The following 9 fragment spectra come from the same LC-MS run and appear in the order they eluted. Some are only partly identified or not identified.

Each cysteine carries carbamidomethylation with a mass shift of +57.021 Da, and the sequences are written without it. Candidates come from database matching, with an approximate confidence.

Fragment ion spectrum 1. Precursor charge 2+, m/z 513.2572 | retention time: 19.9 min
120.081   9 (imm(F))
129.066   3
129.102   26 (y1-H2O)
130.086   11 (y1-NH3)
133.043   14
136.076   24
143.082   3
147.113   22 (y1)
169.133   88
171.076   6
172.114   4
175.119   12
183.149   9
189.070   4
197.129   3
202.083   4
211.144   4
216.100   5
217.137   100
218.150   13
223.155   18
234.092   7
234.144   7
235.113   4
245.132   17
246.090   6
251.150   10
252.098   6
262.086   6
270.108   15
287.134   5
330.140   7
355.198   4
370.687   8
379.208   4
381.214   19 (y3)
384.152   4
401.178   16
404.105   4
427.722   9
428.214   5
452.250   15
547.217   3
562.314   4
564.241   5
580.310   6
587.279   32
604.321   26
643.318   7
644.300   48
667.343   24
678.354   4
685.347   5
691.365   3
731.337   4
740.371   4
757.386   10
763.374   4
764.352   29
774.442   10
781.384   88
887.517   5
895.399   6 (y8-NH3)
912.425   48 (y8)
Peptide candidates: {"LN[Deamidated]MDLGSFK": "40%", "LMDVAGTYR": "5%"}
Precursor neutral mass: 1024.500 Da

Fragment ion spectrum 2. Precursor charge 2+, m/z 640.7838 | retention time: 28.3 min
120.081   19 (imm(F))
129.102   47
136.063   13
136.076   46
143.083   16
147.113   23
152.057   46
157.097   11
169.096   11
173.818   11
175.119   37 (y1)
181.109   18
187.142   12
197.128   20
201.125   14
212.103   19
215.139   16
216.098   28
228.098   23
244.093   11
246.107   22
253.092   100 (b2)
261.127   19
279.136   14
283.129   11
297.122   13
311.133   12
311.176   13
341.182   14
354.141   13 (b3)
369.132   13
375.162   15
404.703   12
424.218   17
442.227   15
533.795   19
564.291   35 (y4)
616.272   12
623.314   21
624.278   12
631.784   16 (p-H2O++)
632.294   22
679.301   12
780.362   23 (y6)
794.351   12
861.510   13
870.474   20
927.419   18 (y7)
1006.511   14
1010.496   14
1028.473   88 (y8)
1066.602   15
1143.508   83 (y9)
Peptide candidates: {"HDTFTDQFNR": "99%"}
Mods: none; Precursor neutral mass: 1279.553 Da

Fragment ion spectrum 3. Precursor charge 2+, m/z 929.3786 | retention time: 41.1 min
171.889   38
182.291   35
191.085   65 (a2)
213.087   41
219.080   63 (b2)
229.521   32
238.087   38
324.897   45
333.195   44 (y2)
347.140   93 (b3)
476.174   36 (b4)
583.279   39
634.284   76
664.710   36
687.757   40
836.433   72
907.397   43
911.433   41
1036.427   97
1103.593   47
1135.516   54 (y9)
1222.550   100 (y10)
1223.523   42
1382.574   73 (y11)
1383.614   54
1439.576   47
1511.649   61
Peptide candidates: {"M[Oxidation]AQECSAECLGE[Methyl]EWK": "15%", "M[Oxidation]AQECSAECLGEE[Methyl]WK": "15%", "M[Oxidation]AQECSAE[Methyl]CLGEEWK": "10%"}
The site of the modification is ambiguous.
Precursor neutral mass: 1856.743 Da

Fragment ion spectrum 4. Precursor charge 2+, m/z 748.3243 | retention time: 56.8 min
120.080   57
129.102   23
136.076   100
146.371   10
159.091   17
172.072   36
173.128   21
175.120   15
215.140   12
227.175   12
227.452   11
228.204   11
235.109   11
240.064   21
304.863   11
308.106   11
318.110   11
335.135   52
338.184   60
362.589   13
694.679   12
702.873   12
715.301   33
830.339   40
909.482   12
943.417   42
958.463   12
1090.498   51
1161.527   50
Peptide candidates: no peptide assigned
Precursor neutral mass: 1494.634 Da

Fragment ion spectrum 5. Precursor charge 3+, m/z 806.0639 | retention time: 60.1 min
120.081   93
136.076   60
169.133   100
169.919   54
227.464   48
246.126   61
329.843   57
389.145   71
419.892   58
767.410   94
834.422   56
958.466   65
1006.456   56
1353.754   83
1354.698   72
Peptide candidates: unknown
Precursor neutral mass: 2415.170 Da

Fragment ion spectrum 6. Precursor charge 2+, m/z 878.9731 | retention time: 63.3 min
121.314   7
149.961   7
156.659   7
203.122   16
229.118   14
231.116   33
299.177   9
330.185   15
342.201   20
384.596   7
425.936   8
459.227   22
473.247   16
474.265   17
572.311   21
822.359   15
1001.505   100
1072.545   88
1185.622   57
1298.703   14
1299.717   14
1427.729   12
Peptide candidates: unknown
Precursor neutral mass: 1755.932 Da

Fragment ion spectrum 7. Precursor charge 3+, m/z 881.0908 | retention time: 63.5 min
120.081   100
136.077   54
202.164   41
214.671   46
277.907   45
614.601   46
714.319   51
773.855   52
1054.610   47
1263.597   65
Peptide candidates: no peptide assigned
Precursor neutral mass: 2640.251 Da

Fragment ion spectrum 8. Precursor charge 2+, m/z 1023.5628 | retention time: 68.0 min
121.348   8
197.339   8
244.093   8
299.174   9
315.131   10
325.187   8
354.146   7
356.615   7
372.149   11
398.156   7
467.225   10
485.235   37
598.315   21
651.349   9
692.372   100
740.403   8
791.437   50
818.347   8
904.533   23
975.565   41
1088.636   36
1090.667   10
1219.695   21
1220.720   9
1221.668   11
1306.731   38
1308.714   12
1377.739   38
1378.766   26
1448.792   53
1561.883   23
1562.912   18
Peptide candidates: no peptide assigned
Precursor neutral mass: 2045.111 Da

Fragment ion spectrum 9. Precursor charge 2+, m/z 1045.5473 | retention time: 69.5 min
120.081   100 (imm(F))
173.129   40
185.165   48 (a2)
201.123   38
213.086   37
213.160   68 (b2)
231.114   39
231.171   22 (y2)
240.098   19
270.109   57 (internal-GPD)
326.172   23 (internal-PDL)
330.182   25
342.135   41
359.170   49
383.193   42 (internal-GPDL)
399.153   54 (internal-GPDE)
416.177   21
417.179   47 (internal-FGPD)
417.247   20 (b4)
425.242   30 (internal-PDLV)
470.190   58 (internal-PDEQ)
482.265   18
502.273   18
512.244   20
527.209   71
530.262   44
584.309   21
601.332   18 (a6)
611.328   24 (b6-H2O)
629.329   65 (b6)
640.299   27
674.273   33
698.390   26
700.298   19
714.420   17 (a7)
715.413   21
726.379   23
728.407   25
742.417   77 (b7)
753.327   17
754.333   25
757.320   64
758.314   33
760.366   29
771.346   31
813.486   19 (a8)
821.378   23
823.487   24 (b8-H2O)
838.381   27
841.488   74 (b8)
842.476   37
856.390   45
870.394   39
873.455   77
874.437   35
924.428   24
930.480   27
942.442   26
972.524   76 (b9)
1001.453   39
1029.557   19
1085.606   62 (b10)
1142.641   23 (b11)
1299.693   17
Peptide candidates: {"VIFGPDLVMLGPDEQFTVL": "99%"}
Mods: none; Precursor neutral mass: 2089.080 Da; Termini: one end was not made by the enzyme

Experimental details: Sample details: organism: Turritopsis sp; material: cyst; treatment: mechanical injury. Proteolysis: trypsin. The fragmentation method was HCD, and the measurements were made on LTQ Orbitrap.